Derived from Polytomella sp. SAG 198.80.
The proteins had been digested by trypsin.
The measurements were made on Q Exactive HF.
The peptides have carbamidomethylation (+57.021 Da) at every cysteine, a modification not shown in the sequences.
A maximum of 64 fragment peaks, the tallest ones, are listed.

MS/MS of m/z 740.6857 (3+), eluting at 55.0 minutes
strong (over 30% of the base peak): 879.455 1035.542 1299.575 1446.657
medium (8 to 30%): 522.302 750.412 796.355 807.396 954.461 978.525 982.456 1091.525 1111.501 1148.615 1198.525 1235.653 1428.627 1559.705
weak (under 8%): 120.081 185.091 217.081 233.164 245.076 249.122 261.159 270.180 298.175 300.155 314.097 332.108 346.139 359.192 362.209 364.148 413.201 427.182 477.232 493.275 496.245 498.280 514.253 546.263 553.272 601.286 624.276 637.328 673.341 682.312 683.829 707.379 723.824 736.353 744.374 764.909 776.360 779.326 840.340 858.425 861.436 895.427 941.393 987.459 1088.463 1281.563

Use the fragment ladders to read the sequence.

Precursor m/z = 740.6857, charge = 3+, neutral mass = 2219.035 Da.

y series read C-terminus first; origin at water plus a proton (19.018):
y(n) 359.192: +340.174 = a gap, not read here
y(n) 496.245: +137.053 = H
y(n) 553.272: +57.027 = G
y(n) 682.312: +129.040 = E
y(n) 796.355: +114.043 = N
y(n) 895.427: +99.072 = V
y(n) 982.456: +87.029 = S
y(n) 1111.501: +129.045 = E
y(n) 1198.525: +87.024 = S
y(n) 1299.575: +101.050 = T
y(n) 1446.657: +147.082 = F
The last y ion falls 773.39 short of MH+, which corresponds to a gap, not read here

b series | from N-terminus | start H+ (1.007):
b2 185.091: +184.084 = maybe P + S; order not shown
b3 298.175: +113.084 = L/I
b4 413.201: +115.026 = D
b5 514.253: +101.052 = T

The complement of y 1446.657 lies 260.14 from b 514.253: maybe F + L/I; order not shown

Result: [184.084]LDT[260.14]FTSESVNEGH[340.174], incomplete where a mass is shown. Leu and Ile weigh the same, so both are written L.

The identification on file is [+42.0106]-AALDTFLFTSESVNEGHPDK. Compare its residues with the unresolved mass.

184.084 Da is [+42.0106]-AA, whose residues add up to 184.085.
260.14 Da is FL, whose residues add up to 260.152.
340.174 Da is PDK, whose residues add up to 340.175.
Total: 2219.038 Da calculated, 2219.035 Da from the precursor.

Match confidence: 99%
Peak annotations:
m/z 359.19: y3
m/z 496.25: y4
m/z 553.27: y5
m/z 682.31: y6
m/z 796.36: y7
m/z 895.43: y8
m/z 982.46: y9
m/z 1111.50: y10
m/z 1198.53: y11
m/z 1299.58: y12
m/z 1446.66: y13
m/z 723.82: y13++
m/z 185.09: b2
m/z 298.18: b3
m/z 413.20: b4
m/z 514.25: b5
m/z 779.33: y7-NH3
m/z 1281.56: y12-H2O
m/z 1428.63: y13-H2O
m/z 1091.53: b10-H2O
m/z 270.18: a3
m/z 300.16: internal ALD
m/z 346.14: internal DTF-H2O
m/z 362.21: internal TFL
m/z 364.15: internal DTF
m/z 477.23: internal LDTF
m/z 120.08: Imm-F